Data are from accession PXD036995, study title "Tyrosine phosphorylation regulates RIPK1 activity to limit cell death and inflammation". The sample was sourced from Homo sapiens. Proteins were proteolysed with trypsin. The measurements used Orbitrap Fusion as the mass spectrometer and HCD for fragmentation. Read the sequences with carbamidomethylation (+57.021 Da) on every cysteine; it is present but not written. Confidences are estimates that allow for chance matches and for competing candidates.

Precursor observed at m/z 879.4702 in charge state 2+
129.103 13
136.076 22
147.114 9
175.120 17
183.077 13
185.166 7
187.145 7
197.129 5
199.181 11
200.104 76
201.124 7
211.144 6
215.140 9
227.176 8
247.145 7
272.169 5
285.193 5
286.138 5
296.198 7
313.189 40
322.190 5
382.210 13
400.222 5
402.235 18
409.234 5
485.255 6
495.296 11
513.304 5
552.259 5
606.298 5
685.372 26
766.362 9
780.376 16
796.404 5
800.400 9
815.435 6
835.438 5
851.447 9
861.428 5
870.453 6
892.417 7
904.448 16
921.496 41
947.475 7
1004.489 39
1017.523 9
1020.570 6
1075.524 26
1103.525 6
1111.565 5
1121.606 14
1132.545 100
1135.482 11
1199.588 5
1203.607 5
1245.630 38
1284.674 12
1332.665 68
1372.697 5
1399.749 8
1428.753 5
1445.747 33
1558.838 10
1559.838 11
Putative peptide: AQILSLGAGFDSLYFR
Certainty: high, 99%
Molecular formula: C82H124N20O23
Calculated monoisotopic mass: 1756.9148 Da
Explained intensity: 64%
Bonds covered: 13 of 15
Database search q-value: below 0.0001
Precursor neutral mass: 1756.926 Da
Order not shown by the fragments: A1-Q2, S12-L13
Annotation:
129.103 13 ?
136.076 22 imm. Y
147.114 9 ?
175.120 17 y1
183.077 13 b2-NH3
185.166 7 ?
187.145 7 ?
197.129 5 ?
199.181 11 int IL-CO
200.104 76 b2
201.124 7 int LS
211.144 6 ?
215.140 9 ?
227.176 8 int IL
247.145 7 ?
272.169 5 ?
285.193 5 a3
286.138 5 ?
296.198 7 ?
313.189 40 b3
322.190 5 y2
382.210 13 ?
400.222 5 ?
402.235 18 ?
409.234 5 ?
485.255 6 y3
495.296 11 b5-H2O
513.304 5 b5
552.259 5 ?
606.298 5 ?
685.372 26 y5
766.362 9 ?
780.376 16 ?
796.404 5 ?
800.400 9 y6
815.435 6 ?
835.438 5 y15-NH3 2+
851.447 9 ?
861.428 5 ?
870.453 6 precursor-H2O 2+
892.417 7 ?
904.448 16 ?
921.496 41 ?
947.475 7 y7
1004.489 39 y8
1017.523 9 ?
1020.570 6 ?
1075.524 26 y9
1103.525 6 ?
1111.565 5 ?
1121.606 14 ?
1132.545 100 y10
1135.482 11 ?
1199.588 5 ?
1203.607 5 ?
1245.630 38 y11
1284.674 12 ?
1332.665 68 y12
1372.697 5 ?
1399.749 8 ?
1428.753 5 ?
1445.747 33 y13
1558.838 10 y14
1559.838 11 y14 iso1